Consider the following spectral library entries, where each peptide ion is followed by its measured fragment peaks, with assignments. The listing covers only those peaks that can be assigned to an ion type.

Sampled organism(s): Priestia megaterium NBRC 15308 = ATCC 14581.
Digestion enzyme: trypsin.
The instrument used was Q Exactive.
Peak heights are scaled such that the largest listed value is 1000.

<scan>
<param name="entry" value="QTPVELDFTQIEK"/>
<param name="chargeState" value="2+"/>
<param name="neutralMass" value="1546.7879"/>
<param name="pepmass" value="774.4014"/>
<peakList>
<pt mz="120.080" intensity="398" label="imm. F"/>
<pt mz="129.102" intensity="809" label="y1-H2O"/>
<pt mz="130.086" intensity="324" label="y1-NH3"/>
<pt mz="147.113" intensity="482" label="y1"/>
<pt mz="202.119" intensity="119" label="a2"/>
<pt mz="212.103" intensity="713" label="b2-H2O"/>
<pt mz="213.087" intensity="317" label="b2-NH3"/>
<pt mz="230.114" intensity="605" label="b2"/>
<pt mz="258.144" intensity="413" label="y2-H2O"/>
<pt mz="276.158" intensity="135" label="y2"/>
<pt mz="310.140" intensity="272" label="b3-NH3"/>
<pt mz="326.170" intensity="1000" label="internal PVE"/>
<pt mz="359.172" intensity="153" label="internal FTQ-H2O"/>
<pt mz="371.193" intensity="97" label="internal QIE"/>
<pt mz="377.180" intensity="147" label="internal FTQ"/>
<pt mz="389.238" intensity="249" label="y3"/>
<pt mz="409.209" intensity="141" label="b4-NH3"/>
<pt mz="500.270" intensity="240" label="y4-NH3"/>
<pt mz="618.338" intensity="246" label="y5"/>
<pt mz="765.400" intensity="472" label="y6"/>
<pt mz="880.439" intensity="382" label="y7"/>
<pt mz="993.524" intensity="249" label="y8"/>
<pt mz="1122.562" intensity="589" label="y9"/>
<pt mz="1141.556" intensity="116" label="b10-H2O"/>
<pt mz="1318.693" intensity="190" label="y11"/>
</peakList>
</scan>
Posterior probability: 99%

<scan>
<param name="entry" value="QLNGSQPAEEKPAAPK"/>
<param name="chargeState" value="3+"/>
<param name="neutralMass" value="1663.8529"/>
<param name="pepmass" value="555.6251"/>
<peakList>
<pt mz="129.102" intensity="941" label="y1-H2O"/>
<pt mz="130.086" intensity="98" label="y1-NH3"/>
<pt mz="147.113" intensity="305" label="y1"/>
<pt mz="214.155" intensity="329" label="a2"/>
<pt mz="224.139" intensity="288" label="b2-H2O"/>
<pt mz="225.123" intensity="216" label="b2-NH3"/>
<pt mz="226.154" intensity="354" label="y2-H2O"/>
<pt mz="240.134" intensity="423" label="internal PAA"/>
<pt mz="242.149" intensity="83" label="b2"/>
<pt mz="244.165" intensity="1000" label="y2"/>
<pt mz="298.138" intensity="215" label="internal PAE"/>
<pt mz="315.202" intensity="137" label="y3"/>
<pt mz="338.182" intensity="80" label="b3-H2O"/>
<pt mz="339.166" intensity="136" label="b3-NH3"/>
<pt mz="368.229" intensity="149" label="y4-H2O"/>
<pt mz="395.203" intensity="111" label="b4-H2O"/>
<pt mz="396.184" intensity="73" label="b4-NH3"/>
<pt mz="426.235" intensity="80" label="y8-H2O 2+"/>
<pt mz="427.184" intensity="179" label="internal PAEE"/>
<pt mz="482.239" intensity="102" label="b5-H2O"/>
<pt mz="483.292" intensity="861" label="y5"/>
<pt mz="610.293" intensity="402" label="b6-H2O"/>
<pt mz="611.387" intensity="156" label="y6"/>
<pt mz="869.473" intensity="211" label="y8"/>
<pt mz="940.512" intensity="171" label="y9"/>
<pt mz="1037.561" intensity="947" label="y10"/>
<pt mz="1147.605" intensity="251" label="y11-H2O"/>
</peakList>
</scan>
Posterior probability: 99%

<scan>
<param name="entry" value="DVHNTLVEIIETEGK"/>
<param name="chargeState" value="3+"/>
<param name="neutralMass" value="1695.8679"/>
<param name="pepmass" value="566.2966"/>
<peakList>
<pt mz="129.102" intensity="738" label="y1-H2O"/>
<pt mz="130.086" intensity="184" label="y1-NH3"/>
<pt mz="147.113" intensity="338" label="y1"/>
<pt mz="185.165" intensity="215" label="internal LV-CO"/>
<pt mz="186.123" intensity="406" label="y2-H2O"/>
<pt mz="187.070" intensity="78" label="internal EG"/>
<pt mz="187.109" intensity="69" label="a2"/>
<pt mz="197.128" intensity="215" label="internal TL-H2O"/>
<pt mz="199.180" intensity="223" label="internal II-CO"/>
<pt mz="201.123" intensity="214" label="internal VE-CO"/>
<pt mz="204.134" intensity="1000" label="y2"/>
<pt mz="213.159" intensity="155" label="internal LV"/>
<pt mz="215.139" intensity="344" label="internal TL"/>
<pt mz="227.176" intensity="112" label="internal II"/>
<pt mz="229.118" intensity="124" label="internal VE"/>
<pt mz="243.133" intensity="206" label="internal EI"/>
<pt mz="252.109" intensity="266" label="internal HN"/>
<pt mz="315.166" intensity="394" label="y3-H2O"/>
<pt mz="333.178" intensity="119" label="y3"/>
<pt mz="334.148" intensity="140" label="b3-H2O"/>
<pt mz="342.200" intensity="79" label="internal LVE"/>
<pt mz="352.160" intensity="479" label="b3"/>
<pt mz="434.223" intensity="657" label="y4"/>
<pt mz="466.209" intensity="167" label="b4"/>
<pt mz="545.254" intensity="407" label="y5-H2O"/>
<pt mz="549.239" intensity="273" label="b5-H2O"/>
<pt mz="563.267" intensity="390" label="y5"/>
<pt mz="662.324" intensity="304" label="b6-H2O"/>
<pt mz="676.353" intensity="613" label="y6"/>
<pt mz="680.336" intensity="360" label="b6"/>
<pt mz="779.411" intensity="177" label="b7"/>
<pt mz="789.430" intensity="84" label="y7"/>
<pt mz="908.453" intensity="218" label="b8"/>
</peakList>
</scan>
Posterior probability: 99%